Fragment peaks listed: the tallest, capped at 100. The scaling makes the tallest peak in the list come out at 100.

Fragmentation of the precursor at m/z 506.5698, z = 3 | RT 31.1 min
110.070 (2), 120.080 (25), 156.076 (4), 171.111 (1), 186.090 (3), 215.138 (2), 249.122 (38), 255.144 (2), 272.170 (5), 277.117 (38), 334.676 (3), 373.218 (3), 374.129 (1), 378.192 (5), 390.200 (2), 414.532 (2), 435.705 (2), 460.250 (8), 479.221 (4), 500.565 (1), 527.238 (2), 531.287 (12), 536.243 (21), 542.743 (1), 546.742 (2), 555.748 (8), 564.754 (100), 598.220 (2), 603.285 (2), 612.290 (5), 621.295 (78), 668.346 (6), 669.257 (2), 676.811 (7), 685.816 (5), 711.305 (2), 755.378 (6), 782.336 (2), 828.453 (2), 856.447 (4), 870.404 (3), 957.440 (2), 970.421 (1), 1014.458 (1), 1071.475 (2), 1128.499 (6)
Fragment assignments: 272.170 is y2 | 373.218 is y3 | 460.250 is y4 | 531.287 is y5 | 668.346 is y6 | 334.676 is y6(2+) | 755.378 is y7 | 378.192 is y7(2+) | 870.404 is y8 | 435.705 is y8(2+) | 957.440 is y9 | 479.221 is y9(2+) | 1014.458 is y10 | 1071.475 is y11 | 536.243 is y11(2+) | 1128.499 is y12 | 564.754 is y12(2+) | 621.295 is y13(2+) | 414.532 is y13(3+) | 685.816 is y14(2+) | 277.117 is b2 | 390.200 is b3 | 255.144 is y2-17 | 527.238 is y11-18(2+) | 555.748 is y12-18(2+) | 612.290 is y13-18(2+) | 676.811 is y14-18(2+) | 249.122 is a2 | 500.565 is precursor-18(3+) | 171.111 is internal IG | 110.070 is immonium H | 120.080 is immonium F
Call: FEIGGGSDSHASTPR
Est. probability: 0.99
Alternatives: -
Elemental formula: C63H96N20O24
Calculated mass: 1516.6906 Da
Mass error: -2.0 ppm
Cleavages seen: 13 of 14
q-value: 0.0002
Precursor neutral mass: 1516.688 Da
Stretches of unproven order: P14-R15

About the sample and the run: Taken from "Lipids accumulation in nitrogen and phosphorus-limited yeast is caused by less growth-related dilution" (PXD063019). Species in the dataset: Yarrowia lipolytica and Rhodotorula toruloides. Sample details: strain: IFO0880; material: cells; method: label-free data-dependent acquisition, Orbitrap Fusion Lumos. Enzyme used for proteolysis: trypsin. The technique used to fragment the peptides was HCD.